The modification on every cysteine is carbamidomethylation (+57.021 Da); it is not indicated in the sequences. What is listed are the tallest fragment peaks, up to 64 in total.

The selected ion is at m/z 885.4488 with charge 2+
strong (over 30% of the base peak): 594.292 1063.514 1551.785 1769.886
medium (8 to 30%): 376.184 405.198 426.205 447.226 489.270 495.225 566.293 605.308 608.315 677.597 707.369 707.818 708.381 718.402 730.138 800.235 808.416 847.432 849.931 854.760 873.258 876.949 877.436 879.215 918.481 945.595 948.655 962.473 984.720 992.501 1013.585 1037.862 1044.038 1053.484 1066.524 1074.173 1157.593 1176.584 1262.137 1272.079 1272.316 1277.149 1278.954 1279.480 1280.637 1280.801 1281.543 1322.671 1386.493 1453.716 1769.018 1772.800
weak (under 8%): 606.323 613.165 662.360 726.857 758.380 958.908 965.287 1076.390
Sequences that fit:
1) AFVEFLTDEIK(+72.02)EEK, 90%
Modified residues: lactylation on K11; Theoretical neutral mass: 1768.8771 Da; Precursor mass error: +3.4 ppm; Source protein: Complement component 1 Q subcomponent-binding protein, mitochondrial (C1qbp, O35658); Protein positions: 78-91; Taxon: Mus musculus; Residues whose order the peaks leave open: E12-K14
Annotation: parent+ at 1769.886 | y8+ at 1063.514 | b5+ at 594.292 | y12+ at 1551.785 | b6+ at 707.369 | y9+ at 1176.584 | b7+ at 808.416 | y7+ at 962.473 | a5+ at 566.293 | b4+ at 447.226 | y3+ at 405.198 | y5+ at 718.402 | y13++ at 849.931 | y6+ at 847.432 | internal-FVE at 376.184 | parent-NH3++ at 876.949 | y4+ at 605.308 | internal-VEFL at 489.270 | y11++ at 726.857

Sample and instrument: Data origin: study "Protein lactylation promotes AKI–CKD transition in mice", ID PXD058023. The sample comes from Mus musculus. Recorded for this sample: material: kidney. Peptides were generated by digestion with trypsin. Instrument: timsTOF Pro. Charge deconvolution was applied to those fragments whose charge was readable.